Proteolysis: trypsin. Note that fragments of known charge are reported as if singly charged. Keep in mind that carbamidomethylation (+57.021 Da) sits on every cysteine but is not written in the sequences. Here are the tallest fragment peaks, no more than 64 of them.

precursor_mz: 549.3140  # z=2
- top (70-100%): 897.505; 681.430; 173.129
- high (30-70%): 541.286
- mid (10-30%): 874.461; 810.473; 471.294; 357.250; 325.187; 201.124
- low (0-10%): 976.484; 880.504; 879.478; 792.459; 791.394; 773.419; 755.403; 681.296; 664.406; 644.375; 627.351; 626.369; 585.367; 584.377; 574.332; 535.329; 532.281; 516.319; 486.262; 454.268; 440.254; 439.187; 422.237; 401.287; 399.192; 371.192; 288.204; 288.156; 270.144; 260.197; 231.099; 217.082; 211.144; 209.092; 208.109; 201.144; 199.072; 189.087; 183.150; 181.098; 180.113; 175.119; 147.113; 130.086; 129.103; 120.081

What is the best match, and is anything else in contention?
SLSEPLNPIK
Match confidence: 0.99
Alternatives: nothing close

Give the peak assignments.
m/z 897.505: y8
m/z 681.430: y6
m/z 173.129: a2
m/z 201.124: b2
m/z 357.250: y3
m/z 325.187: int(PLN)
m/z 810.473: y7
m/z 471.294: y4
m/z 270.144: b3-H2O
m/z 217.082: int(SE)
m/z 189.087: int(SE-CO)
m/z 792.459: y7-H2O
m/z 288.156: b3
m/z 147.113: y1
m/z 399.192: b4-H2O
m/z 211.144: int(PL)
m/z 584.377: y5
m/z 183.150: int(PL-CO)
m/z 199.072: int(SE-H2O)
m/z 129.103: y1-H2O
m/z 422.237: int(PLNP)
m/z 454.268: y4-NH3
m/z 130.086: y1-NH3
m/z 664.406: y6-NH3
m/z 440.254: y8-H2O++
m/z 260.197: y2

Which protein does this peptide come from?
Inorganic pyrophosphatase (LOC118282016, A0A9R0ETK2, Spodoptera frugiperda), residues 111 to 120; number of other genes with the same peptide: 1.